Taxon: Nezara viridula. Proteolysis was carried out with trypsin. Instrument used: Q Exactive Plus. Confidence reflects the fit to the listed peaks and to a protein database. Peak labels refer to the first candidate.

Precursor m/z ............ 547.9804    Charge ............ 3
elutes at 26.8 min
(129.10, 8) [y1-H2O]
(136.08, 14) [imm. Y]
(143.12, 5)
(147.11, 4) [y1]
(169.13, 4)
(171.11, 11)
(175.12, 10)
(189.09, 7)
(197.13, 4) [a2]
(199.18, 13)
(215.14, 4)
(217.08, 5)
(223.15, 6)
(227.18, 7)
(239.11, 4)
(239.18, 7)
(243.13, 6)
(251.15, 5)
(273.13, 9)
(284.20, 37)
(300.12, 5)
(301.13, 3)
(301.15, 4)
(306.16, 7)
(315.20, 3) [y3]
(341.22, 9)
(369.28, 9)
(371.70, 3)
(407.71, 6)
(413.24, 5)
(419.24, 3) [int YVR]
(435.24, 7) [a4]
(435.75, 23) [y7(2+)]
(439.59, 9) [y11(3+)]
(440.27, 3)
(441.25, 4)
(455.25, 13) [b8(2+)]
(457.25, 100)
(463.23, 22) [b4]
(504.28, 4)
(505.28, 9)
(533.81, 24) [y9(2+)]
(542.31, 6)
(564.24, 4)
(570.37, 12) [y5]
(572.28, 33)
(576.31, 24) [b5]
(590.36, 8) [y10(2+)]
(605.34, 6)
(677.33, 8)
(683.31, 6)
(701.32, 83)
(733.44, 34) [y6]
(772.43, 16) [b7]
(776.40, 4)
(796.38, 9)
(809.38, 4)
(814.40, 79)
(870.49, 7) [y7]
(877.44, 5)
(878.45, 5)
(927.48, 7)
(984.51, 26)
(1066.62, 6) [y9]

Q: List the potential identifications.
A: [-17.0265]-QLTHIPVHYVRPAK 0.99